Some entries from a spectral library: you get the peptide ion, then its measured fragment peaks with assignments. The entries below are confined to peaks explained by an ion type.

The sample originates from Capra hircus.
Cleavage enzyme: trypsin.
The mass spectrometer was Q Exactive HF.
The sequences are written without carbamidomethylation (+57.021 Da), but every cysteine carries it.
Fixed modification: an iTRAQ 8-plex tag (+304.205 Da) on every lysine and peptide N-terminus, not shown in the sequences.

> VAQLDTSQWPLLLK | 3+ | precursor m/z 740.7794
	1147.630	146 (b8)
	1129.618	73 (b8-H2O)
	1019.561	52 (b7)
	1001.551	84 (b7-H2O)
	887.619	210 (y5)
	831.485	228 (b5)
	790.570	74 (y4)
	716.461	130 (b4)
	677.486	146 (y3)
	603.371	333 (b3)
	564.398	285 (y2)
	475.316	228 (b2)
	451.314	421 (y1)
	404.278	401 (b1)
	376.285	47 (a1)
	211.144	319 (PL internal)
	183.149	296 (PL-CO internal)
	159.092	999 (Imm-W)
	101.071	102 (Imm-Q)
Confidence in the match: firm

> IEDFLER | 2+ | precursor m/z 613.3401
	809.432	152 (b4)
	808.389	217 (y6)
	679.336	157 (y5)
	662.358	387 (b3)
	564.314	664 (y4)
	418.291	325 (b1)
	305.210	111 (whole tag)
	287.136	116 (y2-NH3)
	175.119	999 (y1)
	158.094	125 (y1-NH3)
	112.086	92 (Imm-R-NH3)
	102.055	86 (Imm-E)
Confidence in the match: firm

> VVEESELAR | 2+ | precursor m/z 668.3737
	932.469	999 (y8)
	833.406	481 (y7)
	704.362	347 (y6)
	575.317	429 (y5)
	404.277	707 (b1)
	359.242	335 (y3)
	175.119	984 (y1)
Confidence in the match: firm

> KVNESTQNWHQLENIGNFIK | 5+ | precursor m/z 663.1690
	848.458	54 (b9++)
	773.071	142 (b14+++)
	755.426	166 (b8++)
	735.060	77 (b13+++)
	692.046	90 (b12+++)
	654.350	155 (b11+++)
	611.664	56 (b10+++)
	564.401	178 (y2)
	451.314	999 (y1)
	369.257	71 (b1++)
	110.071	304 (Imm-H)
	101.071	52 (Imm-Q)
Confidence in the match: firm

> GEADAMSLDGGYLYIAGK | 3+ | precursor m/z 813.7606
	1471.666	76 (b12)
	1308.601	347 (b11)
	1251.580	48 (b10)
	1194.557	119 (b9)
	1079.531	60 (b8)
	1061.519	59 (b8-H2O)
	968.606	50 (y6)
	966.446	241 (b7)
	948.436	288 (b7-H2O)
	879.414	394 (b6)
	855.520	163 (y5)
	851.417	49 (a6)
	748.374	413 (b5)
	692.457	209 (y4)
	677.337	317 (b4)
	579.373	403 (y3)
	562.311	69 (b3)
	508.336	347 (y2)
	491.273	96 (b2)
	451.314	93 (y1)
	316.150	66 (SLD internal)
	305.209	49 (whole tag)
	277.155	88 (YL internal)
	249.160	171 (YL-CO internal)
	201.124	53 (SL internal)
	136.076	999 (Imm-Y)
	104.053	105 (Imm-M)
Confidence in the match: firm